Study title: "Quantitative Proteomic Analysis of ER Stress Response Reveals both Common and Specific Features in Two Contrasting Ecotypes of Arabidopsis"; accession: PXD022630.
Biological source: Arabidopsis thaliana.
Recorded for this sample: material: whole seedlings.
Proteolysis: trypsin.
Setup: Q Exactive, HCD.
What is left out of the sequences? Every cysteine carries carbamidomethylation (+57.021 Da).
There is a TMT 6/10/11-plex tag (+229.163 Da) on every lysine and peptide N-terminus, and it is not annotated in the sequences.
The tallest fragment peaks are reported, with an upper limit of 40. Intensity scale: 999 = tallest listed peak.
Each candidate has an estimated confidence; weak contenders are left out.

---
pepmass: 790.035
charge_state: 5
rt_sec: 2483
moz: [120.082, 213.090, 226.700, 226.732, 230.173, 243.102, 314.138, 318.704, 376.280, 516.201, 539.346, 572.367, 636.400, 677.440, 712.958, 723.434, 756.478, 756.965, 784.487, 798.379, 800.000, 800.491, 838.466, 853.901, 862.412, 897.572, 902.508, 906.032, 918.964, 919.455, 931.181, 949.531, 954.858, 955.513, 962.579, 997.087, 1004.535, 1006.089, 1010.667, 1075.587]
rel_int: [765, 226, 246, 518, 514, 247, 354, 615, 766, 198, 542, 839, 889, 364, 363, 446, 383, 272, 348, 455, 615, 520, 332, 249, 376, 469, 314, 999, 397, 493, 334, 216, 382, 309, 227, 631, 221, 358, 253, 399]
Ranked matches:
#1 VNITEKPIASSPDLSVLQSEDSAFVDSPYK plus a sodium ion in place of a proton (+21.982 Da), site not determined (0.90)
Neutral mass: 3945.139 Da
Fragment annotation: imm. F at 120.082 | int. PD at 213.090 | cleaved tag at 230.173 | y3^2+ at 318.704 | y1 at 376.280 | y2 at 539.346 | b6^2+ at 572.367 | y3 at 636.400 | b8^2+ at 677.440 | b9^2+ at 712.958 | y4 at 723.434 | b10^2+ at 756.478 | y12^2+ at 798.379 | b11^2+ at 800.000 | b11^2+ isotope at 800.491 | y5 at 838.466 | y13-17^2+ at 853.901 | y13^2+ at 862.412 | b13^2+ at 906.032 | y14^2+ at 918.964 | y14^2+ isotope at 919.455 | b14^2+ at 962.579 | b15-18^2+ at 997.087 | b15^2+ at 1006.089